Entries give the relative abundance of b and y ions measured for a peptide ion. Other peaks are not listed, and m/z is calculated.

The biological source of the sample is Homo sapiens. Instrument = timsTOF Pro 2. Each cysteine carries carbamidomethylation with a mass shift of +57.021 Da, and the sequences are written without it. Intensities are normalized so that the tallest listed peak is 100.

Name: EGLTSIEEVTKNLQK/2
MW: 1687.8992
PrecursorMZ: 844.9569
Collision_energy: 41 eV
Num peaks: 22
275.171 35 y2
300.155 81 b3
388.255 55 y3
401.203 62 b4
488.235 14 b5
502.298 58 y4
601.319 27 b6
630.393 90 y5
730.362 59 b7
731.441 100 y6
830.509 95 y7
859.404 29 b8
958.473 50 b9
959.552 38 y8
1059.521 29 b10
1088.595 84 y9
1187.615 35 b11
1201.679 59 y10
1288.711 25 y11
1301.658 43 b12
1389.758 61 y12
1414.742 12 b13

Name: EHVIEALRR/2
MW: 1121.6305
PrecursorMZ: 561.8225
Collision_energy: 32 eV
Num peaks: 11
267.109 32 b2
366.177 100 b3
444.304 36 y3
479.261 39 b4
515.341 42 y4
608.304 35 b5
644.384 14 y5
679.341 16 b6
757.468 37 y6
856.536 54 y7
948.526 15 b8

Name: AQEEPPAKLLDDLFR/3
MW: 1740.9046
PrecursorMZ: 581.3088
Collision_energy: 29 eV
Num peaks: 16
329.146 28 b3
435.271 42 y3
458.188 9 b4
510.298 44 y8^2
550.298 22 y4
594.343 67 y10^2
642.869 100 y11^2
665.325 22 y5
707.390 29 y12^2
771.912 45 y13^2
778.409 13 y6
891.493 67 y7
1019.588 9 y8
1090.625 30 y9
1187.678 9 y10
1284.731 21 y11

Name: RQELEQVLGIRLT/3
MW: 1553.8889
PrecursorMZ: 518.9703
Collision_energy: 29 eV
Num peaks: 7
502.335 57 y4
527.294 64 b4
559.356 39 y5
656.336 34 b5
672.440 38 y6
771.509 100 y7
883.463 79 b7

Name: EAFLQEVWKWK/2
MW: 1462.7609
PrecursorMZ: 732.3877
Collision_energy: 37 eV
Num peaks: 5
348.155 43 b3
461.239 55 b4
647.366 43 y4
1003.536 70 y7
1116.620 100 y8

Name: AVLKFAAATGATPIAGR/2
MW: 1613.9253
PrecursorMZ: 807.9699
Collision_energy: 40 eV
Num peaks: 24
284.197 28 b3
303.178 45 y3
412.292 36 b4
416.262 47 y4
513.314 63 y5
559.360 38 b5
614.362 28 y6
630.397 74 b6
685.399 37 y7
701.434 77 b7
742.421 91 y8
772.472 32 b8
843.468 43 y9
873.519 31 b9
914.505 44 y10
930.541 9 b10
985.543 55 y11
1056.580 44 y12
1102.625 45 b12
1199.678 9 b13
1203.648 100 y13
1331.743 9 y14
1440.821 39 b16
1444.827 21 y15

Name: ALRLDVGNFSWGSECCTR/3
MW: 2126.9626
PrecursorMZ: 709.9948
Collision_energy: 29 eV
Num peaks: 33
298.618 26 y4^2
363.219 26 b7^2
406.655 25 y6^2
420.240 19 b8^2
436.197 17 y3
454.314 23 b4
493.775 36 b9^2
528.205 51 y8^2
537.291 29 b10^2
569.341 12 b5
571.721 61 y9^2
596.228 47 y4
630.330 7 b11^2
645.255 31 y10^2
658.841 56 b12^2
668.409 32 b6
702.277 23 y11^2
702.357 21 b13^2
725.271 14 y5
725.430 40 b7
730.788 23 y12^2
766.878 25 b14^2
812.303 39 y6
839.473 16 b8
846.894 23 b15^2
869.324 100 y7
986.542 40 b9
1055.403 24 y8
1073.574 42 b10
1142.435 8 y9
1259.653 31 b11
1289.504 7 y10
1403.707 13 b13